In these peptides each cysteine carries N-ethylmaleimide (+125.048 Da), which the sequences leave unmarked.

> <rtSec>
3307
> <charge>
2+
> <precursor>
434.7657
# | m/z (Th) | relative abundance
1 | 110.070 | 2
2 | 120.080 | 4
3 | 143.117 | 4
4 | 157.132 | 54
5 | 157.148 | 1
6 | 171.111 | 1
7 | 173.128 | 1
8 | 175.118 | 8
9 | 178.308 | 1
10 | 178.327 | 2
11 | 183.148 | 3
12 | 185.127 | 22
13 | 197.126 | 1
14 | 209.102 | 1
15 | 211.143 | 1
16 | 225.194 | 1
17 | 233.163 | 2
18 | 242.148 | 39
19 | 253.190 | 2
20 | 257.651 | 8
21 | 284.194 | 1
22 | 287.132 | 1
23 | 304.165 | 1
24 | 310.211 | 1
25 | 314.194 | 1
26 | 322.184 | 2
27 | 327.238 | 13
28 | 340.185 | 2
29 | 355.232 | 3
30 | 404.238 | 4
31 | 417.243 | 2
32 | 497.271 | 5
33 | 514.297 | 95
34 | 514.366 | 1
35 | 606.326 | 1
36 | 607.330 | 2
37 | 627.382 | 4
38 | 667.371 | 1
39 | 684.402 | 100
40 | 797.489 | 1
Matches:
1) ALGLPIER	near certain, 99%
Chemical formula: C39H69N11O11 | Theoretical neutral mass: 867.5178 Da | Precursor error: -1.1 ppm | Bond coverage: 7 of 7 | Precursor neutral mass: 867.517 Da | Order taken from the database: none
Fragment ions:
143.117 internal LG-CO
157.132 a2
171.111 internal LG
175.118 y1
183.148 internal LP-CO
185.127 b2
211.143 internal LP
242.148 b3
257.651 y4++
284.194 internal LGL
287.132 y2-NH3
304.165 y2
314.194 y5++
327.238 a4
340.185 internal PIE
355.232 b4
417.243 y3
497.271 y4-NH3
514.297 y4
627.382 y5
667.371 y6-NH3
684.402 y6
797.489 y7

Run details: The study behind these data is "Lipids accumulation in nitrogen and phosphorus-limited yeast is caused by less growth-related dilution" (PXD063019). Organisms in this study: Yarrowia lipolytica and Rhodotorula toruloides. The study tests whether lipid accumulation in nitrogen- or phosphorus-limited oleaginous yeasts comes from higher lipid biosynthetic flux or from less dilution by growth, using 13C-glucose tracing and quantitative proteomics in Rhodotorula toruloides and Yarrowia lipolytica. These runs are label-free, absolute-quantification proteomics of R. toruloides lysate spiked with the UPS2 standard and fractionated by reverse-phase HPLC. Experimental condition: strain: IFO0880; material: cells; method: label-free data-dependent acquisition, Orbitrap Fusion Lumos. Enzyme: trypsin. Acquired with HCD fragmentation.